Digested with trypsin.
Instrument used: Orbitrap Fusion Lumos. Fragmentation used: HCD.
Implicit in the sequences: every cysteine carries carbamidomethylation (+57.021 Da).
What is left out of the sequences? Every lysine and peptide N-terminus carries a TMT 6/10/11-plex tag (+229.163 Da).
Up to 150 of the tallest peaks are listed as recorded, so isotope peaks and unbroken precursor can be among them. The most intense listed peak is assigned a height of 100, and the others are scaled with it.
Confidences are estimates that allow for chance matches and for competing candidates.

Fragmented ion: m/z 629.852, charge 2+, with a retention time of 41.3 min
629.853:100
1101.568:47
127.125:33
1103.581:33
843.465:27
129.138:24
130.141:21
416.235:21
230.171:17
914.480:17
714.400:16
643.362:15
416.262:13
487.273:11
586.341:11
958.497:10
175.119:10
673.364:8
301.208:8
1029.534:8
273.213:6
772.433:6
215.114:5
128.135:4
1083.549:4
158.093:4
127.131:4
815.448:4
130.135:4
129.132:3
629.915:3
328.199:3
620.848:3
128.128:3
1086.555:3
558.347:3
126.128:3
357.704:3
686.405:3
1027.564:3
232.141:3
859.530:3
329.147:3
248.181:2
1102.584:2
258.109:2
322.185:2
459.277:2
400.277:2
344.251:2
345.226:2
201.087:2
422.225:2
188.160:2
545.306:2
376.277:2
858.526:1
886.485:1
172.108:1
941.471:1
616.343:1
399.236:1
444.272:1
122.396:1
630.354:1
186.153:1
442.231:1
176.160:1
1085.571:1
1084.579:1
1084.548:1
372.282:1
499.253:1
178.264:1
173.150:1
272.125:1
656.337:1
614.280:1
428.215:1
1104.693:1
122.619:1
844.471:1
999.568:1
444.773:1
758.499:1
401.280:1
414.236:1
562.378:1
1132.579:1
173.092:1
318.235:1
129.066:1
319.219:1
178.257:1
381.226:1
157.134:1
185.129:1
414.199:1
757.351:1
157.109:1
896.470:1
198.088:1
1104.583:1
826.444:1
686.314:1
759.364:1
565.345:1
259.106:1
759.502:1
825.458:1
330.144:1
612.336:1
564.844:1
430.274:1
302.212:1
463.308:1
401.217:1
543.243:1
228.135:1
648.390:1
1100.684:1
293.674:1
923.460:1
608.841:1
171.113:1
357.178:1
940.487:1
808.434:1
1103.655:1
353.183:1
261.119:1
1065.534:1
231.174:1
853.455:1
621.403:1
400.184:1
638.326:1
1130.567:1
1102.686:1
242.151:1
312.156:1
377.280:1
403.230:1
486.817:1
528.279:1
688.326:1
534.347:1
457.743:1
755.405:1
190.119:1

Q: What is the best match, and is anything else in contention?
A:
- ADAVGAEALGR 0.99

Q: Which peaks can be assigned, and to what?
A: 175.119 y1, 232.141 y2, 345.226 y3, 416.262 y4, 545.306 y5, 616.343 y6, 673.364 y7, 772.433 y8, 843.465 y9, 958.497 y10, 301.208 b1, 416.235 b2, 487.273 b3, 586.341 b4, 643.362 b5, 714.400 b6, 914.480 b8, 1027.564 b9, 1084.579 b10, 157.109 y1-H2O, 158.093 y1-NH3, 215.114 y2-NH3, 328.199 y3-NH3, 399.236 y4-NH3, 528.279 y5-NH3, 656.337 y7-NH3, 755.405 y8-NH3, 825.458 y9-H2O, 826.444 y9-NH3, 940.487 y10-H2O, 941.471 y10-NH3, 896.470 b8-H2O, 273.213 a1, 459.277 a3, 558.347 a4, 686.405 a6, 886.485 a8, 999.568 a9, 620.848 precursor-H2O++, 629.853 precursor++, 129.066 int(GA), 157.134 int(AL-CO), 171.113 int(AV), 173.092 int(AE-CO), 185.129 int(AL), 201.087 int(AE), 228.135 int(AVG), 242.151 int(ALG), 258.109 int(GAE), 272.125 int(AEA), 329.147 int(GAEA), 357.178 int(VGAE), 230.171 cleaved tag, 126.128 reporter ion, 127.125 reporter ion, 127.131 reporter ion, 128.128 reporter ion, 128.135 reporter ion, 129.132 reporter ion, 129.138 reporter ion, 130.135 reporter ion, 130.141 reporter ion, 231.174 cleaved tag M+1, 302.212 b1 M+1, 630.354 precursor++ M+1, 844.471 y9 M+1